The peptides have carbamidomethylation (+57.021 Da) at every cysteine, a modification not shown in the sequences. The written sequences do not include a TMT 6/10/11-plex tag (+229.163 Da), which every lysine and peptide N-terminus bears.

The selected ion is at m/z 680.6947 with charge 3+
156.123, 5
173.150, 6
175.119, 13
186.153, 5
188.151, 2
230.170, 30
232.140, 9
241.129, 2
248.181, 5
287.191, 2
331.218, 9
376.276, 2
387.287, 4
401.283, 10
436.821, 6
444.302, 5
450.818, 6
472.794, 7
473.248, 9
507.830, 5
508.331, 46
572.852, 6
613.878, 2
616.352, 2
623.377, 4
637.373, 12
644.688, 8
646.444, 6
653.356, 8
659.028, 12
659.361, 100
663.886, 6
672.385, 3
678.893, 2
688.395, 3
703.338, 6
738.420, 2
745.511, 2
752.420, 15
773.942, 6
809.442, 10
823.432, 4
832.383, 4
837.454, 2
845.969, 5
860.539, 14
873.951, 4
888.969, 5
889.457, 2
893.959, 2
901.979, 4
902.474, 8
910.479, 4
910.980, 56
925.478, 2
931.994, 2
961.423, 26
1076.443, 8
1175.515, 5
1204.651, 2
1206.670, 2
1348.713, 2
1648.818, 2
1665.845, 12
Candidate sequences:
- TLKVDEETENTM(ox)R, high
Chemical formula: C79[13C]8H148N20[15N]2O31S
Theoretical neutral mass: 2039.0611 Da
Precursor error: +0.6 ppm
Cleavages seen: 10 of 12
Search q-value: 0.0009
Source protein: Collagen alpha-1(XII) chain (COL12A1, Q99715)
Location: 1001-1013
Organism: Homo sapiens
Measured neutral mass: 2039.062 Da
Order not fixed by the main ion series: T8-E9, T11-M12
What each peak is:
  175.119 y1
  230.170 cleaved tag
  331.218 b1
  401.283 b3++
  444.302 b2
  450.818 b4++
  473.248 y4-CH4SO
  508.331 b5++
  572.852 b6++
  637.373 b7++
  659.361 p-CH4SO+++
  678.893 b8-H2O++
  703.338 y6-CH4SO
  752.420 b9++
  809.442 b10++
  832.383 y7-CH4SO
  961.423 y8-CH4SO
  1076.443 y9-CH4SO
  1175.515 y10-CH4SO

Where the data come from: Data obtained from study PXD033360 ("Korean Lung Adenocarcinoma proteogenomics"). In terms of species, the sample is from Homo sapiens. Conditions of this sample: material: lung tissue; clinical group: never-smoker lung adenocarcinoma without EGFR or ALK alteration; extract: tryptic peptides, high-pH reversed-phase fraction, global proteome; fraction: 12. The enzyme used for digestion was trypsin. Acquisition details: instrument Q Exactive, fragmentation HCD.